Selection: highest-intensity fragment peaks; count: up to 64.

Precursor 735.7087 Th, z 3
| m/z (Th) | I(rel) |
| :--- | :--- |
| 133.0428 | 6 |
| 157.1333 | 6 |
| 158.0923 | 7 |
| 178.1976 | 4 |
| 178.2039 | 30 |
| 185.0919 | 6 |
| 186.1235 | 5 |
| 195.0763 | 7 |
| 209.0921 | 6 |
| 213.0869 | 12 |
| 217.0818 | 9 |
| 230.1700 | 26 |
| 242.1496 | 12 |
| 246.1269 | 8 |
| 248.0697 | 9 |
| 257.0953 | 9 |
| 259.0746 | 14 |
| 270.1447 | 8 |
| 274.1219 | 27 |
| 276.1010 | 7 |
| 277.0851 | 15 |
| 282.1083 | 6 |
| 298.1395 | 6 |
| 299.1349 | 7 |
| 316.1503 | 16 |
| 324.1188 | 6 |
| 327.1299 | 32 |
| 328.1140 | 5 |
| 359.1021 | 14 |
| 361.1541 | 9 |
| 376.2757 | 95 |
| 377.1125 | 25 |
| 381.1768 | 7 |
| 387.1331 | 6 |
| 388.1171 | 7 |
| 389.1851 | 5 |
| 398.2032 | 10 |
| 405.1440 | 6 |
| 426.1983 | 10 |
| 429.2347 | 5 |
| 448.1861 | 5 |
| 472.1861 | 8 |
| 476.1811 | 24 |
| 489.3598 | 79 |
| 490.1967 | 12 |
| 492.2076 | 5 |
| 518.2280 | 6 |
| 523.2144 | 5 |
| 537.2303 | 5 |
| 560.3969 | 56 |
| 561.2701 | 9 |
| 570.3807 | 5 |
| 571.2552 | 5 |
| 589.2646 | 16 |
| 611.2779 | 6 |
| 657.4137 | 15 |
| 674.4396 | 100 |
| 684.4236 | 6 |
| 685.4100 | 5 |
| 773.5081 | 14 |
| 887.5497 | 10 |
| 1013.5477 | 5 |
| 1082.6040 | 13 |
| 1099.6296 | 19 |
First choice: IC[Carbamidomethyl]SEVLQM[Oxidation]EPDNVNALK[TMT6plex] [0.99]
Formula: C90[13C]4H158N23[15N]O32S2; Backbone bonds with an ion: 11 of 16; Taxon: Mus musculus; Measured neutral mass: 2204.104 Da
Fragment ions: y1 at 376.28 | y2 at 489.36 | y3 at 560.40 | y4 at 674.44 | y5 at 773.51 | y6 at 887.55 | y8 at 1099.63 | b2 at 274.12 | b3 at 361.15 | b4 at 490.20 | b5 at 589.26 | y4-NH3 at 657.41 | y8-NH3 at 1082.60 | b4-H2O at 472.19 | b5-H2O at 571.26 | a2 at 246.13 | a5 at 561.27 | PD-CO internal at 185.09 | PD internal at 213.09 | SE internal at 217.08 | LQ internal at 242.15 | C[Carbamidomethyl]S internal at 248.07 | M[Oxidation]E-H2O internal at 259.07 | QM[Oxidation] internal at 276.10 | M[Oxidation]E internal at 277.09 | SEV-H2O internal at 298.14 | SEV internal at 316.15 | PDN internal at 327.13 | C[Carbamidomethyl]SE-H2O internal at 359.10 | C[Carbamidomethyl]SE internal at 377.11 | QM[Oxidation]E-H2O internal at 387.13 | LQM[Oxidation] internal at 389.19 | QM[Oxidation]E internal at 405.14 | PDNV internal at 426.20 | SEVL internal at 429.23 | C[Carbamidomethyl]SEV internal at 476.18 | LQM[Oxidation]E internal at 518.23 | PDNVNA internal at 611.28 | imm C(cam) at 133.04 | cleaved tag at 230.17

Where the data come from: This sample is of Mus musculus origin. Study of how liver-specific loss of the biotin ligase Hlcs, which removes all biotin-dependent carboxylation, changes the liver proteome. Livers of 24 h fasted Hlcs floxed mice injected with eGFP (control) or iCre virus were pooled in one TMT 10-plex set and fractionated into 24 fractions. Experimental condition: run type: fraction series; material: liver; genotype: Hlcs floxed; time: 24 h fasted; tmt mix: eGFP-injected control and iCre-injected Hlcs liver knockout; fraction: 21. Digestion was done with trypsin. The mass spectrometer used was Orbitrap Fusion Lumos, with HCD as the fragmentation method.